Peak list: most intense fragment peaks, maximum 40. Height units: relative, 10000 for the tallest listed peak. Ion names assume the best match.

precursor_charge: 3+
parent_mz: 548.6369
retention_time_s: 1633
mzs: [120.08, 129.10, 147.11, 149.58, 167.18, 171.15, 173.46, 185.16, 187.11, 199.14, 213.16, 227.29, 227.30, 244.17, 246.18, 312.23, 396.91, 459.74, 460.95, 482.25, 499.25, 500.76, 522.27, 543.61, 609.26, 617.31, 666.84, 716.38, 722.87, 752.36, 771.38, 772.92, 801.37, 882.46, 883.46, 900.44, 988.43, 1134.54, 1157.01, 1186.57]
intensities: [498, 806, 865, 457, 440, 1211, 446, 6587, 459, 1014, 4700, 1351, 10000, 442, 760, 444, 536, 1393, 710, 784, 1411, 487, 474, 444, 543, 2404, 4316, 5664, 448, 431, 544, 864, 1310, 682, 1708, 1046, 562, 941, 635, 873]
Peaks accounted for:
147.11  y1
246.18  y2
459.74  y8^2
1134.54  y10
617.31  y11^2
666.84  y12^2
716.38  y13^2
772.92  y14^2
213.16  b2
312.23  b3
129.10  y1-H2O
185.16  a2
171.15  int. VV-CO
199.14  int. VV
Candidate: VLVVVTDGRSQDEVK - 99%
Theoretical neutral mass: 1642.8890 Da | Precursor mass error: -0.1 ppm | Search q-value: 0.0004 | Protein: Collagen alpha-1(XII) chain (COL12A1, Q99715) | Species: Homo sapiens

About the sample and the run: The specimen is from Homo sapiens. The digesting enzyme was trypsin. Acquisition: HCD on Orbitrap Exploris 480.